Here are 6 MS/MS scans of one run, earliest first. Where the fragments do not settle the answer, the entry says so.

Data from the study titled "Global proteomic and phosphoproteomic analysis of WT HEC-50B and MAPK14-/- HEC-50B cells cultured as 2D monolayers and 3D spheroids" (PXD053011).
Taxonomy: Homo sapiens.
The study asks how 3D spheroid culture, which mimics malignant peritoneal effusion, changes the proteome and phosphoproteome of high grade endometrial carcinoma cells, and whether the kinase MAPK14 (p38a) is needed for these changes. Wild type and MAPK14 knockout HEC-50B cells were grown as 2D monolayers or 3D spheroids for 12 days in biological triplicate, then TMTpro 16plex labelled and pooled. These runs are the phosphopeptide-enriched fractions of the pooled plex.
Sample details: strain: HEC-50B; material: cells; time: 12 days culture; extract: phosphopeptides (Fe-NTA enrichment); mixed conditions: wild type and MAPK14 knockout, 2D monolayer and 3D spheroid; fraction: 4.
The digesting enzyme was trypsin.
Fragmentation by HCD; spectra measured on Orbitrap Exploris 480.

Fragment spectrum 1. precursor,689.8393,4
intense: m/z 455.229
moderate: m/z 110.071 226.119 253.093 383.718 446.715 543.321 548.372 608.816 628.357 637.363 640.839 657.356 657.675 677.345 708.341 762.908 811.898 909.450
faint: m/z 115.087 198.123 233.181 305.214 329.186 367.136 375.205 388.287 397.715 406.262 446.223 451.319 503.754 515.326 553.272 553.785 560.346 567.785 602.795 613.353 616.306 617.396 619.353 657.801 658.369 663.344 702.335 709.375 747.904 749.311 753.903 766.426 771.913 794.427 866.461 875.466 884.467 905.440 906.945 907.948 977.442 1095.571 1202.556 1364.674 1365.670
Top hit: [TMTpro]-THNHDPQPGDPNSRPSS[Phospho]PK[TMTpro]
Estimated confidence: very likely
Runners-up: [TMTpro]-THNHDPQPGDPNSRPS[Phospho]SPK[TMTpro] - long shot; [TMTpro]-THNHDPQPGDPNS[Phospho]RPSSPK[TMTpro] - long shot
Ion assignments under the best match: [(110.071, "imm(H)"), (198.123, "internal-PQ-28"), (226.119, "internal-PQ"), (253.093, "internal-HD"), (305.214, "intact tag"), (329.186, "b3^2+"), (367.136, "internal-NHD"), (397.715, "b4^2+"), (406.262, "b1"), (446.223, "b5-18^2+"), (446.715, "b5-17^2+"), (451.319, "y1"), (455.229, "b5^2+"), (503.754, "b6^2+"), (515.326, "a2"), (543.321, "b2"), (548.372, "y2"), (567.785, "b7^2+"), (616.306, "b8^2+"), (617.396, "y3-98"), (628.357, "y9-98^2+"), (677.345, "y9^2+"), (702.335, "b10^2+"), (762.908, "y12-98^2+"), (766.426, "a4"), (794.427, "b4"), (811.898, "y12^2+"), (875.466, "y14-98^2+"), (909.450, "b5")]

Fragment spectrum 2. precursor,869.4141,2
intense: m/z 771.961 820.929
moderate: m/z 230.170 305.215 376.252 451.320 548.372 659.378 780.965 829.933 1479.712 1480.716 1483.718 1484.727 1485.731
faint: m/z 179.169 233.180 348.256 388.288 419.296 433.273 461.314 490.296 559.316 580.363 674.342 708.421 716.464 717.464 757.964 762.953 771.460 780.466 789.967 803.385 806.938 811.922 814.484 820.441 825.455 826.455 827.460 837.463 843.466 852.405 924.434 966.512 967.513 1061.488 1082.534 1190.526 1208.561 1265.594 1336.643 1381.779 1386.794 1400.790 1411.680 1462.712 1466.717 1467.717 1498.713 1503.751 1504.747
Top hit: [TMTpro]-AGGS[Phospho]DEEQEK[TMTpro]
Estimated confidence: very likely
Ion assignments: [(305.215, "intact tag"), (348.256, "a1"), (376.252, "b1"), (433.273, "b2"), (451.320, "y1"), (490.296, "b3"), (559.316, "b4-98"), (580.363, "y2"), (674.342, "b5-98"), (708.421, "y3"), (803.385, "b6-98"), (820.441, "y4-17"), (837.463, "y4"), (966.512, "y5")]

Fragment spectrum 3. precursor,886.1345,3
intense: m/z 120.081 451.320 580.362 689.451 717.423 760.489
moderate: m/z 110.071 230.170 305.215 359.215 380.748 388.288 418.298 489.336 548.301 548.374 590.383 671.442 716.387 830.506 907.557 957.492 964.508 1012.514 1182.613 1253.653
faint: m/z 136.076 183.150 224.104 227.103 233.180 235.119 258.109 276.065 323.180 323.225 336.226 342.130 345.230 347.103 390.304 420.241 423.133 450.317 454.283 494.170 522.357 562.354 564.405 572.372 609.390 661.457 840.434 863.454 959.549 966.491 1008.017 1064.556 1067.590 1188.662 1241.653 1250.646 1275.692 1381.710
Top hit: [TMTpro]-LATVAFC[Carbamidomethyl]DAQSTQEIHEK[TMTpro]
Estimated confidence: near certain
Ion assignments: [(110.071, "imm(H)"), (120.081, "imm(F)"), (258.109, "internal-QE"), (276.065, "internal-C[Carbamidomethyl]D"), (305.215, "intact tag"), (347.103, "internal-C[Carbamidomethyl]DA"), (359.215, "y3^2+"), (390.304, "a1"), (418.298, "b1"), (423.133, "internal-FC[Carbamidomethyl]D"), (451.320, "y1"), (489.336, "b2"), (494.170, "internal-AFC[Carbamidomethyl]D"), (562.354, "y2-18"), (572.372, "b3-18"), (580.362, "y2"), (590.383, "b3"), (661.457, "a4"), (671.442, "b4-18"), (689.451, "b4"), (717.423, "y3"), (760.489, "b5"), (830.506, "y4"), (907.557, "b6"), (959.549, "y5"), (1067.590, "b7"), (1182.613, "b8"), (1188.662, "y7"), (1253.653, "b9"), (1275.692, "y8"), (1381.710, "b10")]

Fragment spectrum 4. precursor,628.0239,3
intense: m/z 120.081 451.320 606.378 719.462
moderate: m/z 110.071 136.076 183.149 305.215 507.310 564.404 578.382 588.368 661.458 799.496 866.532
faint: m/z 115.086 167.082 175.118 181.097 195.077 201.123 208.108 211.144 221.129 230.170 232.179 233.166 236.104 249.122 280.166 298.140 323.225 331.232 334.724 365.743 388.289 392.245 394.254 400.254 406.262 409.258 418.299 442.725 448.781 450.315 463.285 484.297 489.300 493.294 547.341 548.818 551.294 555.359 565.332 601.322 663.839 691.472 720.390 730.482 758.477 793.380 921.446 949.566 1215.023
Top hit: [TMTpro]-TTVLFTSS[Phospho]PIK[TMTpro]
Estimated confidence: near certain
Ion assignments: [(120.081, "imm(F)"), (183.149, "internal-PI-28"), (201.123, "internal-TV"), (211.144, "internal-PI"), (221.129, "internal-FT-28"), (249.122, "internal-FT"), (305.215, "intact tag"), (331.232, "y3^2+"), (365.743, "y4-98^2+"), (406.262, "b1"), (409.258, "y5-98^2+"), (451.320, "y1"), (489.300, "b2-18"), (507.310, "b2"), (564.404, "y2"), (578.382, "a3"), (588.368, "b3-18"), (606.378, "b3"), (661.458, "y3"), (691.472, "a4"), (719.462, "b4"), (730.482, "y4-98"), (866.532, "b5"), (949.566, "b6-18")]

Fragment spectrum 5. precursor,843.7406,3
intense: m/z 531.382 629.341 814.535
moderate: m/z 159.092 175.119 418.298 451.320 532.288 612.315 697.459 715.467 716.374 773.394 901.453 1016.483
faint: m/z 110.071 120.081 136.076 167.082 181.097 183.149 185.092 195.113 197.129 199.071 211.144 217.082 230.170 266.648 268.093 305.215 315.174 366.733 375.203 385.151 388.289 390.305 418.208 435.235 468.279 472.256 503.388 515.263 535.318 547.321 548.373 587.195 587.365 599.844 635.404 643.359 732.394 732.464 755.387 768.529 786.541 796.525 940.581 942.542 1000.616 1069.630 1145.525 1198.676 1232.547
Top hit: [TMTpro]-LLPSVWS[Phospho]ESEDGAGSPPPYR at M+1
Estimated confidence: near certain
Ion assignments: [(136.076, "imm(Y)"), (159.092, "imm(W)"), (167.082, "internal-PS-18"), (175.119, "y1"), (183.149, "internal-LP-28"), (185.092, "internal-PS"), (195.113, "internal-PP"), (199.071, "internal-ES-18"), (211.144, "internal-LP"), (217.082, "internal-ES"), (266.648, "y4^2+"), (305.215, "intact tag"), (315.174, "y5^2+"), (390.305, "a1"), (418.208, "y3-17"), (418.298, "b1"), (435.235, "y3"), (503.388, "a2"), (515.263, "y4-17"), (531.382, "b2"), (532.288, "y4"), (612.315, "y5-17"), (629.341, "y5"), (697.459, "b4-18"), (715.467, "b4"), (716.374, "y6"), (755.387, "y7-18"), (773.394, "y7"), (786.541, "a5"), (796.525, "b5-18"), (814.535, "b5"), (901.453, "y9"), (1000.616, "b6"), (1016.483, "y10"), (1069.630, "b7-98"), (1145.525, "y11"), (1198.676, "b8-98"), (1232.547, "y12")]

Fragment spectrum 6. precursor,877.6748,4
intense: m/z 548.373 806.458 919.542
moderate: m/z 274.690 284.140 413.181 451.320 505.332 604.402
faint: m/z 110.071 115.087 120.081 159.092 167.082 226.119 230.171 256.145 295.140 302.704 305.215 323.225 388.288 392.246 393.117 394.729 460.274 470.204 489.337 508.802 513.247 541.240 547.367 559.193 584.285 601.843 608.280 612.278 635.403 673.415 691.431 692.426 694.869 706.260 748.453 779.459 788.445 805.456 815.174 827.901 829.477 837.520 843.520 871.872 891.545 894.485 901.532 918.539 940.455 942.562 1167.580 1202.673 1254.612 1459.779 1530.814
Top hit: [TMTpro]-SLVSDLPWEGAAPQS[Phospho]PSFSGSEDSGSPK[TMTpro]
Estimated confidence: likely
Runners-up: [TMTpro]-SLVSDLPWEGAAPQSPS[Phospho]FSGSEDSGSPK[TMTpro] - long shot
Ion assignments under the best match: [(120.081, "imm(F)"), (159.092, "imm(W)"), (226.119, "internal-PQ"), (256.145, "internal-PW-28"), (274.690, "y2^2+"), (284.140, "internal-PW"), (305.215, "intact tag"), (392.246, "b1"), (393.117, "internal-PQS[Phospho]"), (413.181, "internal-PWE"), (451.320, "y1"), (470.204, "internal-PWEG"), (505.332, "b2"), (541.240, "internal-PWEGA"), (548.373, "y2"), (604.402, "b3"), (612.278, "internal-PWEGAA"), (635.403, "y3"), (673.415, "b4-18"), (691.431, "b4"), (692.426, "y4"), (779.459, "y5"), (788.445, "b5-18"), (806.458, "b5"), (827.901, "y14-98^2+"), (891.545, "a6"), (894.485, "y6"), (901.532, "b6-18"), (919.542, "b6"), (940.455, "y16-98^2+"), (1167.580, "y9"), (1202.673, "b8"), (1254.612, "y10"), (1459.779, "b11"), (1530.814, "b12")]